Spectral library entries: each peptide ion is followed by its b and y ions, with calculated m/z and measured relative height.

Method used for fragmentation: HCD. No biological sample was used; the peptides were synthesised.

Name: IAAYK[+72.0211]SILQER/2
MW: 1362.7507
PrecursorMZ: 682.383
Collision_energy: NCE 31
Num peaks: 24
175.119 20 y1
185.128 63 b2
256.166 45 b3
304.162 12 y2
353.692 1 b6(2+)
419.229 7 b4
432.220 20 y3
473.272 10 y7(2+)
545.304 31 y4
554.803 13 y8(2+)
590.322 3 y9(2+)
619.345 3 b5
625.841 1 y10(2+)
658.388 20 y5
706.377 1 b6
745.420 100 y6
819.461 1 b7
932.545 1 b8
945.536 51 y7
1060.604 1 b9
1108.600 25 y8
1179.637 28 y9
1189.646 1 b10
1250.674 10 y10

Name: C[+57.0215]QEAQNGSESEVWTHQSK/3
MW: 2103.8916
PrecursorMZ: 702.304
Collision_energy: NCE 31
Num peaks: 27
147.113 92 y1
234.145 37 y2
289.096 100 b2
362.203 21 y3
393.698 4 y6(2+)
418.139 28 b3
489.176 29 b4
499.262 63 y4
551.270 10 y9(2+)
600.310 43 y5
617.235 26 b5
659.307 16 y11(2+)
687.818 20 y12(2+)
744.839 3 y13(2+)
786.389 88 y6
788.299 5 b7
808.869 13 y14(2+)
844.387 12 y15(2+)
875.331 4 b8
885.458 26 y7
1014.500 24 y8
1101.532 18 y9
1220.448 9 b11
1230.575 22 y10
1317.607 13 y11
1374.628 5 y12
1488.671 2 y13

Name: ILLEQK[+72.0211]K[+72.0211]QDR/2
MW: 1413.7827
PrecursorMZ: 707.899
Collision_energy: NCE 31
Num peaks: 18
175.119 55 y1
227.175 100 b2
290.146 15 y2
340.259 15 b3
418.204 24 y3
469.302 1 b4
473.751 5 y6(2+)
538.273 10 y7(2+)
594.815 12 y8(2+)
618.321 53 y4
651.357 17 y9(2+)
797.477 2 b6
818.437 46 y5
946.495 33 y6
1075.538 49 y7
1125.651 1 b8
1188.622 52 y8
1301.706 7 y9

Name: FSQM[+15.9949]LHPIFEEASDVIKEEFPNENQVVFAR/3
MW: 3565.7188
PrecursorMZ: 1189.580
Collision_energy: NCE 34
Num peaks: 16
175.119 23 y1
393.224 11 y3
492.293 6 y4
510.202 6 b4
591.361 6 y5
623.286 6 b5
719.420 5 y6
760.345 17 b6
833.463 11 y7
962.505 9 y8
1173.601 100 y10
1320.670 32 y11
1404.198 12 y24(2+)
1449.712 28 y12
1578.755 32 y13
1706.850 17 y14

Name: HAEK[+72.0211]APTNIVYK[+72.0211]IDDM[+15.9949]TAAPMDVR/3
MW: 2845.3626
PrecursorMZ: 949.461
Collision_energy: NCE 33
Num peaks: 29
175.119 30 y1
209.103 10 b2
274.187 97 y2
338.146 4 b3
389.214 7 y3
404.203 4 b7(2+)
461.225 10 b8(2+)
517.767 30 b9(2+)
520.255 3 y4
538.262 14 b4
567.301 5 b10(2+)
609.299 61 b5
617.308 100 y5
688.345 40 y6
759.382 24 y7
860.429 23 y8
920.460 3 b15(2+)
921.442 41 b8
1007.465 7 y9
1034.526 46 b9
1122.492 9 y10
1133.595 49 b10
1237.519 24 y11
1296.658 38 b11
1350.603 16 y12
1496.774 18 b12
1550.719 6 y13
1609.858 7 b13
1713.782 5 y14